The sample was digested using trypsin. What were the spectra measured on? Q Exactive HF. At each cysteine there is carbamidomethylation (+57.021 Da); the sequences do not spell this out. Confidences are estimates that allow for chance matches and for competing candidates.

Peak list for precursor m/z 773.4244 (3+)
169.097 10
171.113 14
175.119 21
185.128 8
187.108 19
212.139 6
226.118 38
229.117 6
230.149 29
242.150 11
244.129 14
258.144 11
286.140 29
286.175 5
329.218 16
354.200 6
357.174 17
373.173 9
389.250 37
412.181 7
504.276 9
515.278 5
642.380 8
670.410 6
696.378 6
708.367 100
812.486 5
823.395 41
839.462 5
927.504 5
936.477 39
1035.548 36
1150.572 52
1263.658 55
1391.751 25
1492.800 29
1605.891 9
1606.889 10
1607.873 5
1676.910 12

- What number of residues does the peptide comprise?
  22 amino acid residues.

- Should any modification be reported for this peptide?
  The answer is no.

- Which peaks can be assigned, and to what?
  175.119 = y1+ | 389.250 = y3+ | 504.276 = y4+ | 708.367 = y6+ | 823.395 = y7+ | 936.477 = y8+ | 1035.548 = y9+ | 1150.572 = y10+ | 1263.658 = y11+ | 1391.751 = y12+ | 696.378 = y12++ | 1492.800 = y13+ | 1605.891 = y14+ | 1676.910 = y15+ | 187.108 = b2+ | 244.129 = b3+ | 169.097 = b2-H2O+ | 226.118 = b3-H2O+ | 171.113 = int(GI) | 185.128 = int(IA) | 212.139 = int(TK-H2O) | 229.117 = int(ID) | 230.149 = int(TK) | 242.150 = int(GIA) | 258.144 = int(SGI) | 286.140 = int(GID) | 286.175 = int(ALT) | 357.174 = int(DGIA) | 373.173 = int(SGID) | 1606.889 = y14+ isotope

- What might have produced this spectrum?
  VSGIDGIALTKLDVLDGFDTIR
Conf.: 0.99

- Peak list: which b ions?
  b2 and b3.

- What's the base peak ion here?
  m/z 708.367 represents y6+, namely the last 6 residues (GFDTIR), charge 1+.

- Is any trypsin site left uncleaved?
  The chain stayed uncut after K11, which makes 1.